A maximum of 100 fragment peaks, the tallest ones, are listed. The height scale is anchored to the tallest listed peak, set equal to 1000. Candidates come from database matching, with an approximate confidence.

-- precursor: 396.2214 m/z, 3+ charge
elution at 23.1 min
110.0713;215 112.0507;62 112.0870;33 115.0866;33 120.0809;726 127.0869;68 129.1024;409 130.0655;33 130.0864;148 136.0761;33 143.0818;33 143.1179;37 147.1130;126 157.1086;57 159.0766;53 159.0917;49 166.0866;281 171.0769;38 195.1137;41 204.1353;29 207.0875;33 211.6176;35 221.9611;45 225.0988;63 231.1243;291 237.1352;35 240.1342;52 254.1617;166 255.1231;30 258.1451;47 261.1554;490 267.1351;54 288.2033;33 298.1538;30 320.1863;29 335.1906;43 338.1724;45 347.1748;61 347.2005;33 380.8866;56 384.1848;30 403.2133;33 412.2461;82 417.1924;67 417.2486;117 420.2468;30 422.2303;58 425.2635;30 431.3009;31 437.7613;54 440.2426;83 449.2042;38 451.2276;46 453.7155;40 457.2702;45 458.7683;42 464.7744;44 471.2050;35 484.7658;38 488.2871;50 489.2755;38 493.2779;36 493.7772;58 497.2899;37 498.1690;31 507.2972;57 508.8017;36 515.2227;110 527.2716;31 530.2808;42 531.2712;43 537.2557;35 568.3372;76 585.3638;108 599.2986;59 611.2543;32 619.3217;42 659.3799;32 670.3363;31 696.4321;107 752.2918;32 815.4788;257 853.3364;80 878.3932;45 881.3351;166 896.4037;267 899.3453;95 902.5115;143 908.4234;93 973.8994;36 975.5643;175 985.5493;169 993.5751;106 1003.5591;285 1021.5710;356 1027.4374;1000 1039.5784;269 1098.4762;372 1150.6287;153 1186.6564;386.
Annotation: 110.0713 (imm H), 112.0870 (imm R-NH3), 120.0809 (imm F), 159.0917 (imm W), 166.0866 (y1), 211.6176 (b3-H2O++), 237.1352 (b2-NH3), 254.1617 (b2), 267.1351 (y2), 412.2461 (a3), 417.2486 (b6++), 422.2303 (b3-H2O), 440.2426 (b3), 568.3372 (b4), 619.3217 (y5), 696.4321 (b5), 815.4788 (b6-H2O), 902.5115 (b7-H2O), 993.5751 (a8), 1003.5591 (b8-H2O), 1021.5710 (b8), 1186.6564 (precursor)
Suggested sequence: RPWKKHSTF
Assignment confidence: 99%
Modifications: none
Formula: C56H83N17O12
Share of listed intensity explained: 35%
Taxon: Homo sapiens
Stretches of unproven order: R1-P2

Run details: The sample is from Homo sapiens. HLA class I immunopeptidomics of primary colorectal tumours was combined with matched RNA-seq. The aim was to find tumour-associated and aberrantly expressed tumour-specific antigens, and to test whether microsatellite-stable tumours are antigen poor compared with microsatellite-unstable ones. Each tumour gave one immunoprecipitation, injected twice. Recorded for this sample: material: primary tumor tissue (colon); clinical group: gastrointestinal stromal tumor; extract: HLA class I peptides (W6/32 immunoprecipitation). Which protease was used? None; the peptides were measured undigested. The mass spectrometer was Orbitrap Ascend.